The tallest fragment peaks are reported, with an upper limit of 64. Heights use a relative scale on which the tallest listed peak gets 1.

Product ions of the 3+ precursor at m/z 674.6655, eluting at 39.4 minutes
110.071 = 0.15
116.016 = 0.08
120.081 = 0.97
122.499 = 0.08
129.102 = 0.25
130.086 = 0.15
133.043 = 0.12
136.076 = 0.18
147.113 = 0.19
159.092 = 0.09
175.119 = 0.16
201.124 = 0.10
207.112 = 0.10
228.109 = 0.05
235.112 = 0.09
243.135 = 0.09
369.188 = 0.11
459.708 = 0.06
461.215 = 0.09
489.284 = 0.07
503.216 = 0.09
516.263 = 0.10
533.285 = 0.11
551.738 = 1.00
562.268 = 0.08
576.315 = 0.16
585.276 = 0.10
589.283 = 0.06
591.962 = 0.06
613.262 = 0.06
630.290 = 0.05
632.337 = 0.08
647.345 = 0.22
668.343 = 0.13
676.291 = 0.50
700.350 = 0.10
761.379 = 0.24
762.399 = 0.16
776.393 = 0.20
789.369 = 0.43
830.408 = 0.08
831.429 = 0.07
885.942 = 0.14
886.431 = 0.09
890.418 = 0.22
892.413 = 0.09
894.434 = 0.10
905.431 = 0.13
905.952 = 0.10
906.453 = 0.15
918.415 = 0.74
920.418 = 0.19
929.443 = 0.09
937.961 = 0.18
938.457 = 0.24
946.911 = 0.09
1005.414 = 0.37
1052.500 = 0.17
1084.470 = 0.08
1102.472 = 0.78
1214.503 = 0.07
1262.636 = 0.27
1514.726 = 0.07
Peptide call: FSQM(ox)LHPIFEEASNTVR
Confidence: very strong, 99%
PTMs: oxidation on M4 | Formula: C89H136N24O28S | Matched intensity: 33% | Cleavages seen: 12 of 16 | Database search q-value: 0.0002
Explained peaks: y1 (175.12) | y4 (489.28) | y5 (576.32) | y6 (647.35) | y7 (776.39) | y8 (905.43) | y9 (1052.50) | y11 (1262.64) | y12(2+) (700.35) | y14(2+) (830.41) | y15(2+) (894.43) | y16(2+) (937.96) | b2 (235.11) | y15-NH3(2+) (885.94) | y16-CH4SO(2+) (905.95) | y16-NH3(2+) (929.44) | a2 (207.11) | immonium H (110.07) | immonium F (120.08) | y16-CH4SO(2+) isotope (906.45) | y16(2+) isotope (938.46)

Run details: Taxon: Scophthalmus maximus. Turbot were injected intraperitoneally with PBS, live Edwardsiella piscicida EIB202, or inactivated EIB202 to test how immune stimulation changes the liver lipid droplet proteome. Liver lipid droplets were isolated 48 hours after injection and analysed by label-free quantitative proteomics. Recorded for this sample: material: liver lipid droplets; time: 48 hours post-injection; treatment: PBS injection (control). Proteolysis: trypsin. Spectra were acquired by HCD fragmentation; the instrument was Q Exactive HF.